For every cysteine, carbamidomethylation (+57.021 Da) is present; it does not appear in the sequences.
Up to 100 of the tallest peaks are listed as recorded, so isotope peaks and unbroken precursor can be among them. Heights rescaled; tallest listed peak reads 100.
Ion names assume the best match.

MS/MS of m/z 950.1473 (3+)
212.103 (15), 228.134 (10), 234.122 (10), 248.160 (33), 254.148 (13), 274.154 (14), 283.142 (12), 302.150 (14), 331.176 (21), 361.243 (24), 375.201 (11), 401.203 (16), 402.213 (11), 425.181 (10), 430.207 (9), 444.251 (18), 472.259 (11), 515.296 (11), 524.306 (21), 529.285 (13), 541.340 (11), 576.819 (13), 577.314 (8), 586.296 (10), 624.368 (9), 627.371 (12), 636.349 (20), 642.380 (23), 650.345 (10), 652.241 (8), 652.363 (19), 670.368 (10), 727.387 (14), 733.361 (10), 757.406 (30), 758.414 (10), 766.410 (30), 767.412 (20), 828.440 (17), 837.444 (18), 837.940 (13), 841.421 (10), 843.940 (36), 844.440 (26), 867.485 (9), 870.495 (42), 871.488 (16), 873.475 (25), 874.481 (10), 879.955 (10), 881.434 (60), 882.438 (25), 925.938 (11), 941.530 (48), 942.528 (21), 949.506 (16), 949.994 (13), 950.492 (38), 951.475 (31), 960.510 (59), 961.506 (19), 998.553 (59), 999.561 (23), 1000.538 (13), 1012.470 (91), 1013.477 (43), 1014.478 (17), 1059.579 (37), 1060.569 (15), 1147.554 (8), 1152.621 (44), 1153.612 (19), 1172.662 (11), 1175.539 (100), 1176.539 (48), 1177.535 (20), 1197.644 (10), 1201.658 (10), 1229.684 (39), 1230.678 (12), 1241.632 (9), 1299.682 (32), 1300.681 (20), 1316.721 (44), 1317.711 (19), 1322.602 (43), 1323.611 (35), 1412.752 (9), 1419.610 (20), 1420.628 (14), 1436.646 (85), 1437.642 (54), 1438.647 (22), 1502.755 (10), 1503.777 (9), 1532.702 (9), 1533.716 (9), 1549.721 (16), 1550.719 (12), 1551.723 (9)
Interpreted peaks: 248.160 y2; 361.243 y3; 524.306 y4; 652.363 y5; 766.410 y6; 881.434 y7; 1012.470 y8; 1175.539 y9; 1322.602 y10; 1436.646 y11; 1549.721 y12; 925.938 y15(2+); 401.203 b4; 642.380 b6; 757.406 b7; 870.495 b8; 941.530 b9; 998.553 b10; 1152.621 b12; 576.819 b12(2+); 1299.682 b13; 650.345 b13(2+); 837.444 b16(2+); 1419.610 y11-NH3; 1532.702 y12-NH3; 254.148 b3-H2O; 624.368 b6-H2O; 828.440 b16-H2O(2+); 212.103 int(GPG); 228.134 int(IN); 302.150 int(PGF); 375.201 int(FIN); 425.181 int(NFY); 758.414 b7 isotope; 767.412 y6 isotope; 837.940 b16(2+) isotope; 882.438 y7 isotope; 942.528 b9 isotope; 999.561 b10 isotope; 1013.477 y8 isotope; 1014.478 y8 2nd isotope; 1176.539 y9 isotope; 1177.535 y9 2nd isotope; 1300.681 b13 isotope; 1323.611 y10 isotope; 1437.642 y11 isotope; 1438.647 y11 2nd isotope; 1533.716 y12-NH3 isotope; 1550.719 y12 isotope; 1551.723 y12 2nd isotope
Top hit: ASIEKLDIAGPGFINFYMDNQYLTK
P(correct): 99%
Formula: C131H198N30O39S | Mass error: +1.7 ppm | Share of listed intensity explained: 62% | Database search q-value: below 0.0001 | Protein match: Arginine--tRNA ligase (argS, A0ABN3ZG68) | Organism: Bacillus atrophaeus | Observed mass: 2847.420 Da

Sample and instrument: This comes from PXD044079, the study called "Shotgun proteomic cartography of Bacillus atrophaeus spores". Biological source: Bacillus atrophaeus ATCC 9372. Conditions of this sample: strain: ATCC 9372; material: spores; extract: SDS-PAGE single band, trypsin digest. The digest was prepared with trypsin. The instrument was Q Exactive HF.